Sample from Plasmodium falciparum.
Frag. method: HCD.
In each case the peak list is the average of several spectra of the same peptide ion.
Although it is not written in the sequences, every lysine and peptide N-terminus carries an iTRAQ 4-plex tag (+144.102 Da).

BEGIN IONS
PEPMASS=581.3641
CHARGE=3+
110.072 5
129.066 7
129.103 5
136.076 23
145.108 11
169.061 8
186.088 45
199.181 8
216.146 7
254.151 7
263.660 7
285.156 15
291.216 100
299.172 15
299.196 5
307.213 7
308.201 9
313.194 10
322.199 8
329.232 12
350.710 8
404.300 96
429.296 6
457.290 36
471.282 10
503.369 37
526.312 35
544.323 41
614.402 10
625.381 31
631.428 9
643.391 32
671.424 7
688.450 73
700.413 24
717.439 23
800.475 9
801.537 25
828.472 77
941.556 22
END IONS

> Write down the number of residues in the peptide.
14 residues long.

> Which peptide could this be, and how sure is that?
ALQSVGQIIGQVLK, confident, 99%

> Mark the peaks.
291.216 = y1; 404.300 = y2; 828.472 = b7; 688.450 = y5; 186.088 = internal-GQ; 544.323 = b4; 503.369 = y3; 457.290 = b3; 526.312 = b4-H2O; 643.391 = b5; 625.381 = b5-H2O; 801.537 = y6; 700.413 = b6; 941.556 = b8; 299.172 = internal-GQI; 285.156 = internal-VGQ; 329.232 = b2; 145.108 = tag ion; 614.402 = y4-NH3; 631.428 = y4; 800.475 = a7; 671.424 = y5-NH3; 216.146 = b1; 429.296 = a3

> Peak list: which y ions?
y1, y2, y3, y4, y5 and y6.